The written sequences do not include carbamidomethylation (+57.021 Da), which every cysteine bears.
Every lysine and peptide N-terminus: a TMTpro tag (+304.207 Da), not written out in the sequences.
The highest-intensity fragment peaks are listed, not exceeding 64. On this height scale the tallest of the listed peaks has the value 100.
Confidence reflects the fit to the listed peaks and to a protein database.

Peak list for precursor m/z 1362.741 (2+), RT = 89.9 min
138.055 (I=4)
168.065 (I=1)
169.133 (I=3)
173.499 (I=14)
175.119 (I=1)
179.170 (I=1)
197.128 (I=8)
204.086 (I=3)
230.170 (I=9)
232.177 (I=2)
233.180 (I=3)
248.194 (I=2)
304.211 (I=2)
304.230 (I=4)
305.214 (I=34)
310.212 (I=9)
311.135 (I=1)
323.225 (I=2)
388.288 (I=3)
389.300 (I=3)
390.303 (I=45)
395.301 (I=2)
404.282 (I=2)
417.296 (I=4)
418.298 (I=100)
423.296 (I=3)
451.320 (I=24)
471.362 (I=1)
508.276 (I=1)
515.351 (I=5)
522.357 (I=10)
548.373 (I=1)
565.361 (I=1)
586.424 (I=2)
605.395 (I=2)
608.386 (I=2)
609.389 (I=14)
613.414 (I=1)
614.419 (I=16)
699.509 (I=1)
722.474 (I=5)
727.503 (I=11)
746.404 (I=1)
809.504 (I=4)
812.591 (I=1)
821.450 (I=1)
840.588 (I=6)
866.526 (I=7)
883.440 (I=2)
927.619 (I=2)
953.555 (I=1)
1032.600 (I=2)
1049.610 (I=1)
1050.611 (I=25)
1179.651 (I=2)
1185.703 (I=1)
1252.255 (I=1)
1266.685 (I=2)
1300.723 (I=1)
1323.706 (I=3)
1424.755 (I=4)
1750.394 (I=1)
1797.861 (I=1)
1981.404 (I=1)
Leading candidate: IPVLLSEEDTGSEPSGSLSAK
Match confidence: almost certain, 99%
Alternative assignments: none close
Cleavages seen: 19 of 20; Precursor neutral mass: 2723.467 Da
Assigned peaks: 169.133 is PV-CO internal, 197.128 is PV internal, 305.214 is tag ion, 310.212 is PVL internal, 390.303 is a1, 418.298 is b1, 423.296 is PVLL internal, 451.320 is y1, 515.351 is b2, 522.357 is y2, 586.424 is a3, 609.389 is y3, 614.419 is b3, 699.509 is a4, 722.474 is y4, 727.503 is b4, 809.504 is y5, 812.591 is a5, 840.588 is b5, 866.526 is y6, 927.619 is b6, 953.555 is y7, 1032.600 is y8-H2O, 1050.611 is y8, 1179.651 is y9, 1185.703 is b8, 1266.685 is y10, 1300.723 is b9, 1323.706 is y11, 1424.755 is y12, 1797.861 is y15

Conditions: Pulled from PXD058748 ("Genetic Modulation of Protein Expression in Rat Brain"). The sample was prepared from Rattus norvegicus. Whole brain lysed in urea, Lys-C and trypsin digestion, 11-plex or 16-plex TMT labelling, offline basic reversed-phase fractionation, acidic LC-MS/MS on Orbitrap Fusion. Digestion was done with trypsin. Acquisition: HCD on Orbitrap Fusion.